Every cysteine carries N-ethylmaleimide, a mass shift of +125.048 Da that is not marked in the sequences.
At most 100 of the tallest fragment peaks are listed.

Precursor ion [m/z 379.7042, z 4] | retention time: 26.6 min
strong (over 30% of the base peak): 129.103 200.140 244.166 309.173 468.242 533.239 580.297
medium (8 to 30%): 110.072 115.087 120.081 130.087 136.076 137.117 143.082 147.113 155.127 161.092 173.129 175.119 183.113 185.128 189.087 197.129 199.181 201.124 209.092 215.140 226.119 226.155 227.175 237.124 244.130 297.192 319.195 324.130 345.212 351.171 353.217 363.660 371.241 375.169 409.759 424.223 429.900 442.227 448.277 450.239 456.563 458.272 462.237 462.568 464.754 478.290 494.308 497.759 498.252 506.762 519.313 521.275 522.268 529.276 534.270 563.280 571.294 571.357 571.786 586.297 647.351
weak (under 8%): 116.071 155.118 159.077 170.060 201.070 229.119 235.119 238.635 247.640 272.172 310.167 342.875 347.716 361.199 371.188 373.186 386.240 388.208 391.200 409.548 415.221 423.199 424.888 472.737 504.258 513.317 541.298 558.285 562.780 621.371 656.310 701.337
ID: LDKFGRPNENTPK (0.99)
Modified residues: none | Elemental formula: C66H106N20O21 | Calculated mass: 1514.7841 Da | Intensity explained: 36% | Cleavages seen: 9 of 12 | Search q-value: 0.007
Marked peaks:
mz,ion
147.113,y1
244.166,y2
345.212,y3
506.762,y9 2+
580.297,y10 2+
429.900,y11 3+
468.242,y12 3+
229.119,b2
464.754,b8 2+
529.276,b9 2+
586.297,b10 2+
391.200,b10 3+
129.103,y1-H2O
130.087,y1-NH3
226.155,y2-H2O
442.227,y4-NH3
497.759,y9-H2O 2+
498.252,y9-NH3 2+
571.294,y10-H2O 2+
571.786,y10-NH3 2+
244.130,b4-NH3 2+
201.124,a2
361.199,internal FGR
120.081,imm(F)

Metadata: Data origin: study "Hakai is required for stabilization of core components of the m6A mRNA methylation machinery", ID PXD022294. In terms of species, the sample is from Drosophila melanogaster. The sample: strain: S2R+; material: cells; silac mix: Hakai knockdown (heavy) vs lacZ control knockdown (light), forward. The peptides come from proteins digested with trypsin. Spectra from Q Exactive Plus, fragmentation method HCD.